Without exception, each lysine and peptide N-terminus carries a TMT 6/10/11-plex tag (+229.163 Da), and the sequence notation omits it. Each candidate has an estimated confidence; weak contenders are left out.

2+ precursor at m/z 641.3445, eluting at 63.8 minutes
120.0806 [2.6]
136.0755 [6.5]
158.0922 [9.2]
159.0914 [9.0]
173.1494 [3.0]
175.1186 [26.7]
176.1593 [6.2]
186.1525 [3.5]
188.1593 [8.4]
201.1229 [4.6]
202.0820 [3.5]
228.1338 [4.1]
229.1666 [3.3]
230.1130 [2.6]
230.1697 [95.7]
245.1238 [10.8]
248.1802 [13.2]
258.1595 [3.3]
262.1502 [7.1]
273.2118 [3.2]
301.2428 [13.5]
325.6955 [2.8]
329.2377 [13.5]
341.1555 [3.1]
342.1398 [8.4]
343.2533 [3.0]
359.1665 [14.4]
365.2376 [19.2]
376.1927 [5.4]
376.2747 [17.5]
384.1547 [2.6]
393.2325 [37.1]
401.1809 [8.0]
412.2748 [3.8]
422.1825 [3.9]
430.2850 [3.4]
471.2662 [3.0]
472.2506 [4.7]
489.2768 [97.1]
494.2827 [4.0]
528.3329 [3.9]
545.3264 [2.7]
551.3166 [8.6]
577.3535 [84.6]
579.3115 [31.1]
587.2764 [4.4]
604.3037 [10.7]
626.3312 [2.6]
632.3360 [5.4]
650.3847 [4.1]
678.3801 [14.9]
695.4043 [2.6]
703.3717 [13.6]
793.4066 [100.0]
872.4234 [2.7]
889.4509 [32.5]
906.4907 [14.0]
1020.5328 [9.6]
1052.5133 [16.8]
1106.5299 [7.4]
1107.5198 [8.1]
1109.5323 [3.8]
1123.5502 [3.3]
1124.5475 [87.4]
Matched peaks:
y1 175.1186
y2 262.1502
y3 376.1927
y4 489.2768
y5 604.3037
y6 703.3717
y7 889.4509
b1 393.2325
b2 579.3115
b3 678.3801
b4 793.4066
b5 906.4907
b6 1020.5328
y1-NH3 158.0922
y2-NH3 245.1238
y3-NH3 359.1665
y4-H2O 471.2662
y4-NH3 472.2506
y5-NH3 587.2764
y7-NH3 872.4234
a1 365.2376
a2 551.3166
a3 650.3847
p-H2O++ 632.3360
int(NS) 202.0820
int(IN) 228.1338
int(WVD) 401.1809
immonium Y 136.0755
immonium W 159.0914
intact tag 230.1697
Proposed peptide: YWVDINSR (0.99)
Mods: only the fixed ones | Formula: C56[13C]4H89N14[15N]O16 | Mass error: +2.2 ppm | Intensity explained: 63% | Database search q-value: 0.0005 | Observed mass: 1280.674 Da | Residues whose order the peaks leave open: none

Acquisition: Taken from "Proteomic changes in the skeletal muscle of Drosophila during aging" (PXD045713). The biological source of the sample is Drosophila melanogaster. Enzymatic digestion was performed using trypsin. Fragmentation: HCD; instrument: Orbitrap Fusion.